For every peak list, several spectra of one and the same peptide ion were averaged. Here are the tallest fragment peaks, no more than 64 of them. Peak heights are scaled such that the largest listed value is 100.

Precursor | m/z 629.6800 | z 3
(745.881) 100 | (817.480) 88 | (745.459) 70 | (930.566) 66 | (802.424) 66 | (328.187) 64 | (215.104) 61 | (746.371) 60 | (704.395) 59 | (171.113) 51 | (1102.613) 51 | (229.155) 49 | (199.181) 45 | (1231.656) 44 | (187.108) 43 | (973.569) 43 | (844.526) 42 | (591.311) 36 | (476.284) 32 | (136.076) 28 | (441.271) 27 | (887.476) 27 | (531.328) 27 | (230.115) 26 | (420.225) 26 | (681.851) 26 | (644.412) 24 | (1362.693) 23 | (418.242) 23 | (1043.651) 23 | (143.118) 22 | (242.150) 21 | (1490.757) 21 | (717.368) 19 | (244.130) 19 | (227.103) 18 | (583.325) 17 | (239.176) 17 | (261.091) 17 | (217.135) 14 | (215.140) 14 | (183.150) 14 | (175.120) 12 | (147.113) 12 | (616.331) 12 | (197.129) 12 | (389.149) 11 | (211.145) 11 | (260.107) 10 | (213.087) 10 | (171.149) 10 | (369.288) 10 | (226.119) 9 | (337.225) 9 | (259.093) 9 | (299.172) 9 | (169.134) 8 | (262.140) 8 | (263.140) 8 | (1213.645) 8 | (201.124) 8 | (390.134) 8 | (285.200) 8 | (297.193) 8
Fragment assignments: {"y1 +K": 147.113, "y2 +D": 262.140, "y3 +R": 418.242, "y4 +L": 531.328, "y5 +L": 644.412, "y6 +T": 745.459, "y7 +V": 844.526, "y8 +E": 973.569, "y9 +E": 1102.613, "y10 +E": 1231.656, "y10++": 616.331, "y11 +M": 1362.693, "y11++": 681.851, "y12++ +A": 717.368, "y13 +G": 1490.757, "y13++": 745.881, "y14++ +I": 802.424, "y16++ +GI": 887.476, "b2 +IG": 171.113, "y2-H2O": 244.130, "y10-H2O": 1213.645, "a2": 143.118, "internal TL-H2O": 197.129, "internal VT": 201.124, "internal TL": 215.140, "internal IGA": 242.150, "internal EE": 259.093, "internal GAM": 260.107, "internal ME": 261.091, "internal GAME": 389.149, "internal MEE": 390.134, "y13++ isotope": 746.371}
Leading candidate: IGIIGAMEEEVTLLRDK [99%]
Formula: C82H143N21O27S; Source protein: 5'-methylthioadenosine/S-adenosylhomocysteine nucleosidase (mtnN, P0AF12); Protein positions: 3-19; Protein's organism: Escherichia coli; Stretches of unproven order: none

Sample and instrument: The sample was prepared from Escherichia coli. Fragmentation method: HCD.